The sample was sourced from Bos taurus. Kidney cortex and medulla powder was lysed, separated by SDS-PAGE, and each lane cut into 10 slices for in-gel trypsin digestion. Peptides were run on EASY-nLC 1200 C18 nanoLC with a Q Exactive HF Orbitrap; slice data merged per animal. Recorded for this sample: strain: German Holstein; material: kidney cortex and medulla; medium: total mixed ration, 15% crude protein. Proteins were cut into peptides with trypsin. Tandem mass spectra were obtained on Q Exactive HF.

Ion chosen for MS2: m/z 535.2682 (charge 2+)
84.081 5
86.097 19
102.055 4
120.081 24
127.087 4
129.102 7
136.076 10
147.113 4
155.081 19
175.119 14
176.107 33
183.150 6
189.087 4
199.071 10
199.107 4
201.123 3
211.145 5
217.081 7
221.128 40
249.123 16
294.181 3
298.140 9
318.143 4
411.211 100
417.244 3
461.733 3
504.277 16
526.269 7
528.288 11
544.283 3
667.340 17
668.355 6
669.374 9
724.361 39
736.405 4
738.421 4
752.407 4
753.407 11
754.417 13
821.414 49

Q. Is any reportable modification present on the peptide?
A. No reportable modification.

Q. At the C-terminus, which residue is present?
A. R = arginine.

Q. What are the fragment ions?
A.
- immonium L/I, 86.097
- immonium E, 102.055
- immonium F, 120.081
- int PG-28, 127.087
- immonium Y, 136.076
- int PG, 155.081
- y1, 175.119
- int TP, 199.107
- int SI, 201.123
- a2, 221.128
- b2, 249.123
- int PGY, 318.143
- y7(2+), 411.211
- y3, 417.244
- y8(2+), 461.733
- y4, 504.277
- y5, 667.340
- y6, 724.361
- y7, 821.414

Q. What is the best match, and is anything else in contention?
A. FTPGYSIER (99%)

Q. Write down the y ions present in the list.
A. y1, y3, y4, y5, y6, y7 and y8.

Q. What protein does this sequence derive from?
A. UDP-glucuronosyltransferase (LOC100138004, E1BBB3), residues 176 to 184.

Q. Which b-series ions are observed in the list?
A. b2.

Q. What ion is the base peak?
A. The ion at m/z 411.211 is y7(2+), corresponding to the last 7 residues (PGYSIER), charge 2+.